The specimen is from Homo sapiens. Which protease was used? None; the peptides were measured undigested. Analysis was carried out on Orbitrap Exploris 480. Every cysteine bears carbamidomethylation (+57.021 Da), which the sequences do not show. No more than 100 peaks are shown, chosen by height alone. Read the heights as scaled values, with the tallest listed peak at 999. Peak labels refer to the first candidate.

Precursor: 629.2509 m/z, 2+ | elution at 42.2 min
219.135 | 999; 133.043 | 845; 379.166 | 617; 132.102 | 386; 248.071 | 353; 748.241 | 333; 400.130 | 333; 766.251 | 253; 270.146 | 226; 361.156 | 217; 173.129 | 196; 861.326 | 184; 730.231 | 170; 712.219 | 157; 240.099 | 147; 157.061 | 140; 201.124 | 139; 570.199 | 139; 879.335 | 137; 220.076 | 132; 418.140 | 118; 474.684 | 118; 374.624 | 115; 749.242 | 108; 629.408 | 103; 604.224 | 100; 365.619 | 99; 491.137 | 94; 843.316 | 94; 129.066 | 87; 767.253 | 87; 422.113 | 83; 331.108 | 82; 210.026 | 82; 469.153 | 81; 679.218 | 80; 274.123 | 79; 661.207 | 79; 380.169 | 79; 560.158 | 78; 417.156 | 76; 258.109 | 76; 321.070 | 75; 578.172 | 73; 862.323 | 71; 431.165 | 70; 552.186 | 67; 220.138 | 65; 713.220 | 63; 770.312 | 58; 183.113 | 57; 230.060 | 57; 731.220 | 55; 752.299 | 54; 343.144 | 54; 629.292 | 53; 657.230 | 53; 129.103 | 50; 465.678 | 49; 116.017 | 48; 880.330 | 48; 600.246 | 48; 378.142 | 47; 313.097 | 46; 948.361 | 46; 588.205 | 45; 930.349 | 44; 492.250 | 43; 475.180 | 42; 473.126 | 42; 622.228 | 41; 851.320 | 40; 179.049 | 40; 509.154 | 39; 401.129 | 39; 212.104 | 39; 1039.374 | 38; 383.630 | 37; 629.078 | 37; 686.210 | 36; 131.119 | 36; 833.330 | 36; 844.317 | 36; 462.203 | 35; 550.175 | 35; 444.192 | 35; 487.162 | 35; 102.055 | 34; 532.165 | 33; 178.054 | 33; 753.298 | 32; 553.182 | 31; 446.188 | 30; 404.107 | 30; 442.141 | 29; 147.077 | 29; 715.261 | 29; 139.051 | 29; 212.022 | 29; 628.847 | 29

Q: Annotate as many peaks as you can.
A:
132.102	y1
219.135	y2
379.166	y3
492.250	y4
258.109	b2
418.140	b3
578.172	b4
679.218	b5
766.251	b6
879.335	b7
1039.374	b8
201.124	y2-H2O
361.156	y3-H2O
240.099	b2-H2O
400.130	b3-H2O
560.158	b4-H2O
661.207	b5-H2O
748.241	b6-H2O
861.326	b7-H2O
102.055	a1
550.175	a4
220.076	int(CS-CO)
230.060	int(CS-H2O)
248.071	int(CS)
274.123	int(IC)
321.070	int(CC)
462.203	int(CTSI)
509.154	int(CCTS)
133.043	Imm-C(cam)
220.138	y2 isotope
380.169	y3 isotope
749.242	b6-H2O isotope
767.253	b6 isotope
862.323	b7-H2O isotope

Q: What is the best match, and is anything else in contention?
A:
  EQCCTSICSL (confident, 99%)

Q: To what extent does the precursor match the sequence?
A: Compared with the calculated m/z (629.2490), the error amounts to +2.9 ppm.

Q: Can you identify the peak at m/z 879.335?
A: The ion b7 gives the peak at m/z 879.335; it corresponds to the first 7 residues (EQCCTSI), charge 1+.